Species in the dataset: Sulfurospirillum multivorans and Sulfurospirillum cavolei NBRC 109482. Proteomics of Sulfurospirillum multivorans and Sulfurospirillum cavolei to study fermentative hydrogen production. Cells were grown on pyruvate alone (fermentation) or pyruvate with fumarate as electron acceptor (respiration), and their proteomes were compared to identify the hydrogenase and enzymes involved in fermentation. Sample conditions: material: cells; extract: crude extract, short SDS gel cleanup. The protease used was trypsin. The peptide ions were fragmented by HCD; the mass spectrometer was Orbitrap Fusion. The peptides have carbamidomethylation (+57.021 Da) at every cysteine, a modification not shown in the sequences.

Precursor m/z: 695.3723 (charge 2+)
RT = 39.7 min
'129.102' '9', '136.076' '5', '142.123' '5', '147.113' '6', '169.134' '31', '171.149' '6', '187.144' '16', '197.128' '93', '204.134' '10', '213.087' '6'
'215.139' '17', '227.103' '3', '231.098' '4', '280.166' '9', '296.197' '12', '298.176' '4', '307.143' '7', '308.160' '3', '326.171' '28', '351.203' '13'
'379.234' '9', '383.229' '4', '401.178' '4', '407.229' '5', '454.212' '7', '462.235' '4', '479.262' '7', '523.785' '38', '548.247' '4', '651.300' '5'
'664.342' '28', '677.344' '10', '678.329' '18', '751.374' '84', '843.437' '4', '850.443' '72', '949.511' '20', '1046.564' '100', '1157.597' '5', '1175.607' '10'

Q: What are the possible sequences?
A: LTEPVVSGQQFGK - confident

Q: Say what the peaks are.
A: 147.113 [y1], 204.134 [y2], 351.203 [y3], 479.262 [y4], 664.342 [y6], 751.374 [y7], 850.443 [y8], 949.511 [y9], 1046.564 [y10], 523.785 [y10++], 1175.607 [y11], 215.139 [b2], 129.102 [y1-H2O], 462.235 [y4-NH3], 1157.597 [y11-H2O], 197.128 [b2-H2O], 326.171 [b3-H2O], 187.144 [a2], 213.087 [int(TE-H2O)], 227.103 [int(EP)], 231.098 [int(TE)], 296.197 [int(PVV)], 383.229 [int(PVVS)], 401.178 [int(SGQQ)]

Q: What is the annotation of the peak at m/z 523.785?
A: m/z 523.785 corresponds to y10++, i.e. the last 10 residues (PVVSGQQFGK), charge 2+.

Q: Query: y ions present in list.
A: y1, y2, y3, y4, y6, y7, y8, y9, y10 and y11.